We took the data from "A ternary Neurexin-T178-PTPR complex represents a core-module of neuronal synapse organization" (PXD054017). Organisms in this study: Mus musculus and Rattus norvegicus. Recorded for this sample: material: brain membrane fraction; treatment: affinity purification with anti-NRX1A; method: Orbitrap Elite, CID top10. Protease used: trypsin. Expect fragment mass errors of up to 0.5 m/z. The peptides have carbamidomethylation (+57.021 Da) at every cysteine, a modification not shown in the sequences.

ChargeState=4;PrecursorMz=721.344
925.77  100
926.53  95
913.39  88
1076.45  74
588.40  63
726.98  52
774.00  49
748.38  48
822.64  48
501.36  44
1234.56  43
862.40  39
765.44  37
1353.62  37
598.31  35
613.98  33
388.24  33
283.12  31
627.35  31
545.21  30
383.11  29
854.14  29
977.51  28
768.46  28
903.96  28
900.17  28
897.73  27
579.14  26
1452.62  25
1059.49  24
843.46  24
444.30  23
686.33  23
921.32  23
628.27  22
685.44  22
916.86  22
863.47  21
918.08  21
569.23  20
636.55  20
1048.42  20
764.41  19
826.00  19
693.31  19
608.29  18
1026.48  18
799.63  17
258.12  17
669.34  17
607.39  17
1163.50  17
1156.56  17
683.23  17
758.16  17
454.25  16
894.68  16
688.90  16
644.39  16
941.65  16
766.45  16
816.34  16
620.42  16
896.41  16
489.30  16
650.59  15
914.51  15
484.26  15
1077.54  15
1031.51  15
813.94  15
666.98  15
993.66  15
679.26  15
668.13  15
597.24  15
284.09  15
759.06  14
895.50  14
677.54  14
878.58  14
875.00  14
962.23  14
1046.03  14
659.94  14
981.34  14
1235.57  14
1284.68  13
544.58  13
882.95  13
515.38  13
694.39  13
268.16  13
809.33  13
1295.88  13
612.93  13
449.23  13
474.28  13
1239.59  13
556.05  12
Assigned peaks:
- y3 +LQK, 388.24
- y4 +L, 501.36
- y5 +S, 588.40
- y6 +C, 748.38
- y7 +N, 862.40
- y8 +D, 977.51
- y8++, 489.30
- y9 +A, 1048.42
- y10 +D, 1163.50
- y11 +A, 1234.56
- y14++ +VPV, 765.44
- y15++ +N, 822.64
- y16++ +Y, 903.96
- b5, 598.31
- b8 +EGE, 913.39
- b9 +Y, 1076.45
- b10 +Y, 1239.59
- b11 +N, 1353.62
- b12 +V, 1452.62
- b12++, 726.98
- y2-NH3, 258.12
- y4-NH3, 484.26
- y9-NH3, 1031.51
- b8-NH3, 896.41
- y7 isotope, 863.47
- b8 isotope, 914.51
- b9 isotope, 1077.54
- y11 isotope, 1235.57
Call: LLNQEEGEYYNVPVADADNCSLLQK
Reliability: 0.99
Modifications: only the fixed ones; Chemical formula: C124H192N32O45S; Calculated mass: 2881.3440 Da; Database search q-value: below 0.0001; Observed mass: 2881.347 Da; Order not fixed by the main ion series: L1-E5, E6-E8, P13-V14, L23-K25